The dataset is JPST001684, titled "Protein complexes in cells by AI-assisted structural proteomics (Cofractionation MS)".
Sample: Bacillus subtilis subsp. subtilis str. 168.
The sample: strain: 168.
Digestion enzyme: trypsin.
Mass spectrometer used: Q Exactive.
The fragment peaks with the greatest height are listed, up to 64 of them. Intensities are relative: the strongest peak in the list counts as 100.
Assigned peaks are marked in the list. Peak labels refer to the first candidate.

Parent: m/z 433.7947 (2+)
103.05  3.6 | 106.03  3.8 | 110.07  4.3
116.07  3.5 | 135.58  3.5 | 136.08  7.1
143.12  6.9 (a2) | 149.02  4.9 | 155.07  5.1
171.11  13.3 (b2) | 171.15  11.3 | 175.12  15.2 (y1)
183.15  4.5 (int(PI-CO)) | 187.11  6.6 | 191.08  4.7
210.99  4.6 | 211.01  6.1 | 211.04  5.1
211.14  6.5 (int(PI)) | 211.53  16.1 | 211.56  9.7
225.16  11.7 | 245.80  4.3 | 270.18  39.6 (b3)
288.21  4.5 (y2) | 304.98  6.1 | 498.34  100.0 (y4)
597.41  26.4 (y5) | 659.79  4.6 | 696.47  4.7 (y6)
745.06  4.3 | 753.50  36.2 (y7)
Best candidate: LGVVPILR - 0.99
Modified residues: none
Chemical formula: C41H75N11O9
Monoisotopic mass: 865.5749 Da
Mass error: -0.1 ppm
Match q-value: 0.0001
Residues the ladder does not order: P5-I6